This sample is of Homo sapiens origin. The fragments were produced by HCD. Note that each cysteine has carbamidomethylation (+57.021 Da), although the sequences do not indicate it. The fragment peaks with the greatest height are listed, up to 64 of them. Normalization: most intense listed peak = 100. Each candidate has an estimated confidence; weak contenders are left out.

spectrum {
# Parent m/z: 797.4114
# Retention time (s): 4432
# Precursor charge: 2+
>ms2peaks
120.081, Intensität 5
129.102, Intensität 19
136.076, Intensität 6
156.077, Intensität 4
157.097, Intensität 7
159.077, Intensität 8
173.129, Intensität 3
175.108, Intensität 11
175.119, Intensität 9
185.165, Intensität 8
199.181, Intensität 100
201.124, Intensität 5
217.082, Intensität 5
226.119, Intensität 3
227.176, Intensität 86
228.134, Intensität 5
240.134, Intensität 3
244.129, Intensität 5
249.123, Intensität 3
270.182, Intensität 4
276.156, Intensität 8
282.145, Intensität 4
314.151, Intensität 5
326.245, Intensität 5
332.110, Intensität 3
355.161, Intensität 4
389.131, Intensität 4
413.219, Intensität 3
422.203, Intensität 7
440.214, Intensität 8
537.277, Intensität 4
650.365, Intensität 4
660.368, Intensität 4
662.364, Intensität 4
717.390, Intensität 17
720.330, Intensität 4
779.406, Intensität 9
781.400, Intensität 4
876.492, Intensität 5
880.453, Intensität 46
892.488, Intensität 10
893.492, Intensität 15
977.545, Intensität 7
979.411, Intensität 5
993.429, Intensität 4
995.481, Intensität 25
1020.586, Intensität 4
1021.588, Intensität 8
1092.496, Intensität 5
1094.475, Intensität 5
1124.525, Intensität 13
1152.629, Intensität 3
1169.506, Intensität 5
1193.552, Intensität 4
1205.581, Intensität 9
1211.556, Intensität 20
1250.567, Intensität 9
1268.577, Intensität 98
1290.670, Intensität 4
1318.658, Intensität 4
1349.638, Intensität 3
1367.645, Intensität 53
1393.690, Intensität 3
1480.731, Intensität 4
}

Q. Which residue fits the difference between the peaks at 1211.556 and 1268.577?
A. For a gap of 57.021, the match is glycine (G), with residue mass 57.021.

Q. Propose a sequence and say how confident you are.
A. LLVGSEDYGRDLTGV
Conf.: almost certain, 99%

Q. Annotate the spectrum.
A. {"imm(Y)": 136.08, "y2-18": 157.10, "TG internal": 159.08, "y2": 175.11, "a2": 199.18, "SE internal": 217.08, "VGS-18 internal": 226.12, "b2": 227.18, "VGS internal": 244.13, "LVG internal": 270.18, "y3": 276.16, "b3": 326.25, "SED internal": 332.11, "GSED internal": 389.13, "y6": 660.37, "y7": 717.39, "y8": 880.45, "y9": 995.48, "y10": 1124.53, "y11-18": 1193.55, "b11": 1205.58, "y11": 1211.56, "y12-18": 1250.57, "y12": 1268.58, "a12": 1290.67, "b12": 1318.66, "y13-18": 1349.64, "y13": 1367.65, "y14": 1480.73}

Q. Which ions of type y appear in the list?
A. y2, y3, y6, y7, y8, y9, y10, y11, y12, y13 and y14.